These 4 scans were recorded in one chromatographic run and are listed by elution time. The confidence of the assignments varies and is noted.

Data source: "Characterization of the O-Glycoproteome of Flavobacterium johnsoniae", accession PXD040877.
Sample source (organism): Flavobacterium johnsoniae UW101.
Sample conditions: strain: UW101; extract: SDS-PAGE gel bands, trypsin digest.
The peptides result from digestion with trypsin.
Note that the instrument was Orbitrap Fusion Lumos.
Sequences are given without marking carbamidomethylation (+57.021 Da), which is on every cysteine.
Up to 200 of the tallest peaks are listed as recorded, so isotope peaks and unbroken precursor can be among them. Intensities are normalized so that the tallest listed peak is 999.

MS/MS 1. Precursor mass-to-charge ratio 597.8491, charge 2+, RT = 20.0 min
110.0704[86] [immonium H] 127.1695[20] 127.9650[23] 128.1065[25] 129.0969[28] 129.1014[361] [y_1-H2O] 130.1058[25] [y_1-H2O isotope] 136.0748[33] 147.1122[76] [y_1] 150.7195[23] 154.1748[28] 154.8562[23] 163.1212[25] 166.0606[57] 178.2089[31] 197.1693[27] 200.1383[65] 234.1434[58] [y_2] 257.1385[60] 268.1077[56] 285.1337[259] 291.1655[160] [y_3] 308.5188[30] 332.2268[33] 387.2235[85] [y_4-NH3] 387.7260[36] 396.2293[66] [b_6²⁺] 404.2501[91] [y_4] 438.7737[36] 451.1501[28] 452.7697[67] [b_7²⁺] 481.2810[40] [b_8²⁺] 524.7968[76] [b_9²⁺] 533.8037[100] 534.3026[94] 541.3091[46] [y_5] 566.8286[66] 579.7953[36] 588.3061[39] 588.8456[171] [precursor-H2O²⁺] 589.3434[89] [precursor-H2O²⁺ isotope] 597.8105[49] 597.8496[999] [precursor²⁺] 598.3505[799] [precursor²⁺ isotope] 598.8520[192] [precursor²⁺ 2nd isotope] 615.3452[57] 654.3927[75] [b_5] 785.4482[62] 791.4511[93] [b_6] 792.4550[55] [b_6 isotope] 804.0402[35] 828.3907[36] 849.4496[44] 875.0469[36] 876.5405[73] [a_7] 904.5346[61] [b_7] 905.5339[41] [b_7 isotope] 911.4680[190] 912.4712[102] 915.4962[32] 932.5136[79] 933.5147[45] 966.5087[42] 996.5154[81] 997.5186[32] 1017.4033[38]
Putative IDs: {"(+26)-RTEIKHIGSK": "35%", "other": "65%"}
Measured neutral mass: 1193.684 Da

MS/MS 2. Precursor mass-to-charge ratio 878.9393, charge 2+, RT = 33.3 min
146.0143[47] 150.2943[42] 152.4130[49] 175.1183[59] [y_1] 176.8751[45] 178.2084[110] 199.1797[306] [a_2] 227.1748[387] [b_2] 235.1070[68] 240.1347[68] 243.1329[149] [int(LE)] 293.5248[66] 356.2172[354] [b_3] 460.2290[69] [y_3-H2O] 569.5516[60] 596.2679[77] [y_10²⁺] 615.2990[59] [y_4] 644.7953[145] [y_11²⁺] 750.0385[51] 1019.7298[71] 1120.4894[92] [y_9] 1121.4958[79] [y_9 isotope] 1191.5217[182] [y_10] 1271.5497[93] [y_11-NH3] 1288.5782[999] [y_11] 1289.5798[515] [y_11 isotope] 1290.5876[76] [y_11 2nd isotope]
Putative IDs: {"ILELPAGGYNNHW(ox)TR": "70%", "ILELPAGGYNNH(ox)WTR": "5%", "other": "25%"}
The peaks do not settle the modification site.
Measured neutral mass: 1755.864 Da

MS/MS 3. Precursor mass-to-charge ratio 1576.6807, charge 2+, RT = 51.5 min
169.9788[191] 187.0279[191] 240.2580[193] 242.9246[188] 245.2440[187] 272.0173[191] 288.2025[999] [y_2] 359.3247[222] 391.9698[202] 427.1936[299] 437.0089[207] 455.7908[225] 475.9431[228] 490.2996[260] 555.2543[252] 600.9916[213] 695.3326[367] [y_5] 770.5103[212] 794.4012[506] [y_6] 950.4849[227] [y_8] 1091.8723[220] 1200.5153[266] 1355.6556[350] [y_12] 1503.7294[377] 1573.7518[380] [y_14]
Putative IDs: {"SNDYTEDFSNQNYAFGNSFGVVYEDIR via the M+1 peak": "60%", "other": "40%"}
Measured neutral mass: 3151.347 Da (M+1 peak)

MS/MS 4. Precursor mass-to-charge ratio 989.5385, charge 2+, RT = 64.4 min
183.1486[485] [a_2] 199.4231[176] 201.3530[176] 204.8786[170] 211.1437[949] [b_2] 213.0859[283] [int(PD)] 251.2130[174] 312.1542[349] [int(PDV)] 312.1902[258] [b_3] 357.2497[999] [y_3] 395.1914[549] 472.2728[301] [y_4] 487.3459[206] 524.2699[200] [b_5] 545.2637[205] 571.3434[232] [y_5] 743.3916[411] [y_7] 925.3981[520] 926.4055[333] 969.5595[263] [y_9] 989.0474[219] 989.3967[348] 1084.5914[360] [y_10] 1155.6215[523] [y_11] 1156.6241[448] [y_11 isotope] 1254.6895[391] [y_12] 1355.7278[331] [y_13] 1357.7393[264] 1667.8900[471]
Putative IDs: {"(+26)-LATPDVTVADLIGDVDPIK": "80%", "other": "20%"}
Measured neutral mass: 1977.062 Da